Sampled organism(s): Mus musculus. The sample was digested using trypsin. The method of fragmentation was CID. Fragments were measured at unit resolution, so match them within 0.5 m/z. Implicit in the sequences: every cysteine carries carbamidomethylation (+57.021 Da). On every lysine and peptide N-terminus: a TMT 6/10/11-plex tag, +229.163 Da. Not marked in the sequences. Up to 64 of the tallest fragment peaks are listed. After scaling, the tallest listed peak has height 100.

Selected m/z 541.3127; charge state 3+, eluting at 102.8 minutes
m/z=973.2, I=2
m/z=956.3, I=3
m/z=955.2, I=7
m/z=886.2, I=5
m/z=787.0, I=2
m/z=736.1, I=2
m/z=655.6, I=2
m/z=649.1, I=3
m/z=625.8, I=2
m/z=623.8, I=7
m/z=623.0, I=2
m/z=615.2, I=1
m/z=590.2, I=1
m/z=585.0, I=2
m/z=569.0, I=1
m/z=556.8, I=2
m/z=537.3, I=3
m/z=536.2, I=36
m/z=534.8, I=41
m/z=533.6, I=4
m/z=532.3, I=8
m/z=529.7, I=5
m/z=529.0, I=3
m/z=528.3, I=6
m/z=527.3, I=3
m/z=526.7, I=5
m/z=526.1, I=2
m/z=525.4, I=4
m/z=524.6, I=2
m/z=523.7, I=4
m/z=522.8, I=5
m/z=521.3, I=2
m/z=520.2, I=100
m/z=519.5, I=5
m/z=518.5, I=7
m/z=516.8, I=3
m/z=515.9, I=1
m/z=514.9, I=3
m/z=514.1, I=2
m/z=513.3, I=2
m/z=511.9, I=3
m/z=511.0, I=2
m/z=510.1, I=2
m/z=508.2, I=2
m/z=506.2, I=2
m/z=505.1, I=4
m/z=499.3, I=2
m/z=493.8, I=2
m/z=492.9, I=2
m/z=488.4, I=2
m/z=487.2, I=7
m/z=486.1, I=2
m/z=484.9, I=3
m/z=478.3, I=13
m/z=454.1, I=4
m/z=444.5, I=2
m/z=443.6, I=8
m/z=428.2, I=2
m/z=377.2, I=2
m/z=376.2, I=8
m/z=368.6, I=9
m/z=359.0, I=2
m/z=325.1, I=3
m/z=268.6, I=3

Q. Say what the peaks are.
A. 376.2 = y(1); 536.2 = y(2); 368.6 = y(4)^2+; 532.3 = y(7)^2+; 443.6 = b(6)^2+; 487.2 = b(7)^2+; 478.3 = b(7)-H2O^2+; 534.8 = b(8)-H2O^2+; 377.2 = y(1) M+1; 537.3 = y(2) M+1

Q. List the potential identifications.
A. ELSDLVSICK (confidence 0.99)

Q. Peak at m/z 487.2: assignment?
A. m/z 487.2 is b(7)^2+: the first 7 residues (ELSDLVS), charge 2+.